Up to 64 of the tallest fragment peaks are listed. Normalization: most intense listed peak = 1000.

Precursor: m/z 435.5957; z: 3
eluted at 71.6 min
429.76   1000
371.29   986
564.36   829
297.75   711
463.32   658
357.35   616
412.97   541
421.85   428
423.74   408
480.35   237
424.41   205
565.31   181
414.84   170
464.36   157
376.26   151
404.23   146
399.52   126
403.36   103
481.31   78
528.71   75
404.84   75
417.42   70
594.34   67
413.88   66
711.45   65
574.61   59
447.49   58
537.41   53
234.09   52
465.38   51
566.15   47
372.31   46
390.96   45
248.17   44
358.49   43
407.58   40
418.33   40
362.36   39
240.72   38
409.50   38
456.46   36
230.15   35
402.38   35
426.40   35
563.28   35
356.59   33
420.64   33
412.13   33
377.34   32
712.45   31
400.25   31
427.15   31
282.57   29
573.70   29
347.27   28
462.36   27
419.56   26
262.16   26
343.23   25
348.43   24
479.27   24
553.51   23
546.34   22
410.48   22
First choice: [TMT6plex]-IHNFTSK[TMT6plex]
Reliability: 0.99
Modified residues: a TMT 6/10/11-plex tag on the N-terminus and a TMT 6/10/11-plex tag on K7 | Elemental formula: C54[13C]8H99N13[15N]2O15 | Error: -0.1 ppm | Share of listed intensity explained: 67% | Bonds covered: 6 of 6 | Taxon: Homo sapiens | Neutral mass: 1303.765 Da
Peaks accounted for:
376.26,y1
463.32,y2
564.36,y3
711.45,y4
343.23,b1
480.35,b2
594.34,b3
297.75,b3^2+
371.29,b4^2+
421.85,b5^2+
546.34,y3-H2O
404.23,y5-H2O^2+
462.36,b2-H2O
412.97,b5-H2O^2+ or y5^2+
429.76,parent-H2O^3+
377.34,y1 M+1
464.36,y2 M+1
481.31,b2 M+1
565.31,y3 M+1
712.45,y4 M+1

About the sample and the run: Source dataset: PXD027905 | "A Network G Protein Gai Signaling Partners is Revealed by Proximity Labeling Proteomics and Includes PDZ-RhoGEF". This sample is of Homo sapiens origin. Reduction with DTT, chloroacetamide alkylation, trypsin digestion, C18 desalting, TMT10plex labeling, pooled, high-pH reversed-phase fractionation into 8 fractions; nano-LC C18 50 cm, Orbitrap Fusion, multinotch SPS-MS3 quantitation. Enzymatic digestion was performed using trypsin. The spectra come from Orbitrap Fusion, and fragmentation was by CID. Expect fragment mass errors of up to 0.5 m/z.